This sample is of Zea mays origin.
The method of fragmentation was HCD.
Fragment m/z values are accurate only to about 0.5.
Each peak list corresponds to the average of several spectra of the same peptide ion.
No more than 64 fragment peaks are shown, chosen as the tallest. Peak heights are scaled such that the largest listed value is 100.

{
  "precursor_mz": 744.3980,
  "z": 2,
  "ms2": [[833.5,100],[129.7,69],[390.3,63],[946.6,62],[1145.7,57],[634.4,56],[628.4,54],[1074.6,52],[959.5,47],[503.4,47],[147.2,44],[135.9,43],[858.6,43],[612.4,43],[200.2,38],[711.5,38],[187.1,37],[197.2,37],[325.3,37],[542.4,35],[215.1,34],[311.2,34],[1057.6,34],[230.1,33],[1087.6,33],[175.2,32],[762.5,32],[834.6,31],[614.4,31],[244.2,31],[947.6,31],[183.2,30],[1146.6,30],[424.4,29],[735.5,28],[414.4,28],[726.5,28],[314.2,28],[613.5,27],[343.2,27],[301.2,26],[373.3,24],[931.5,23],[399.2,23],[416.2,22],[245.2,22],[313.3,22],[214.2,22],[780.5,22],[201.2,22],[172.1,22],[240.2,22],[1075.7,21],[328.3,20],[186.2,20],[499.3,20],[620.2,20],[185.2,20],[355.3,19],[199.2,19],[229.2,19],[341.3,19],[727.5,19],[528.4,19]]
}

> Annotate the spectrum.
147.2 = y1 +K, 390.3 = y3 +NE, 503.4 = y4 +I, 634.4 = y5 +M, 762.5 = y6 +Q, 833.5 = y7 +A, 946.6 = y8 +L, 1074.6 = y9 +Q, 1145.7 = y10 +A, 215.1 = b2 +LT, 343.2 = b3 +Q, 414.4 = b4 +A, 542.4 = b5 +Q, 726.5 = b7 +LA, 373.3 = y3-NH3, 197.2 = b2-H2O, 325.3 = b3-H2O, 187.1 = a2, 735.5 = precursor-H2O++, 834.6 = y7 isotope, 947.6 = y8 isotope, 1075.7 = y9 isotope, 1146.6 = y10 isotope

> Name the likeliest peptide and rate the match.
LTQAQLAQMINEK
Estimated confidence: high
Runners-up: none

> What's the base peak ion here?
m/z 833.5 is labelled y7, which refers to the last 7 residues (AQMINEK), charge 1+.

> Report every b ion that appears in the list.
b2, b3, b4, b5 and b7.